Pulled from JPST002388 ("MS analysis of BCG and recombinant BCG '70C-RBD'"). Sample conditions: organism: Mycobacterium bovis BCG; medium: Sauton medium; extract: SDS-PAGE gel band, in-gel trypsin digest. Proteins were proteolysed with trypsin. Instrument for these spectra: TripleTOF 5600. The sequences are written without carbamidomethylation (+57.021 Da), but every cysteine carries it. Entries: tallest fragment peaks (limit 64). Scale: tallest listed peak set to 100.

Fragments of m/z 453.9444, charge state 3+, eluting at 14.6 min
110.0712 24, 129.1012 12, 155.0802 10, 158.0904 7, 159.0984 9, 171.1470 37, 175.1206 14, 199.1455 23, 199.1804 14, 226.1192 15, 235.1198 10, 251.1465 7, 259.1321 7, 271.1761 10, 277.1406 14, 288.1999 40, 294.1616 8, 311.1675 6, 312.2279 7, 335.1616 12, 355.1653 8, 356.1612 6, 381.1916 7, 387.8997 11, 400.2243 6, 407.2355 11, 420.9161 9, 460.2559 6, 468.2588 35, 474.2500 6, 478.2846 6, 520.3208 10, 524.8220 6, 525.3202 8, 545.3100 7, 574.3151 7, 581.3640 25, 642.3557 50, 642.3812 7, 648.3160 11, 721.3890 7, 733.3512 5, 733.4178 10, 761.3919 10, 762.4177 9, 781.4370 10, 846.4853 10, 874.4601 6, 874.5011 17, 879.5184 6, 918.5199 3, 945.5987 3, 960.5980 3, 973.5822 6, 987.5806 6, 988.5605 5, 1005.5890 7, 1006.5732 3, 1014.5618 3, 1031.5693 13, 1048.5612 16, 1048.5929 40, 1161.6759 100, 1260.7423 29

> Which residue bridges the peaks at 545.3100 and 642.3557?
Measured gap 97.0457 versus residue mass 97.0528: a match to proline (P).

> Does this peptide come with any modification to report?
The answer is no.

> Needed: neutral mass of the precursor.
Mass (neutral) 1358.811 Da, computed as (m/z − 1.00728) × 3.

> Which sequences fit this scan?
1) VVILHRPGAELR	confident

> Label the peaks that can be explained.
175.1206 is y1 +R, 288.1999 is y2 +L, 545.3100 is y5 +GAE, 642.3557 is y6 +P, 468.2588 is y8^2 +HR, 1048.5929 is y9 +L, 1161.6759 is y10 +I, 387.8997 is y10^3, 1260.7423 is y11 +V, 199.1455 is b2 +VV, 312.2279 is b3 +I, 158.0904 is y1-17, 271.1761 is y2-17, 400.2243 is y3-17, 781.4370 is y7-17, 1031.5693 is y9-17, 171.1470 is a2, 155.0802 is internal-PG, 226.1192 is internal-PGA, 110.0712 is imm(H)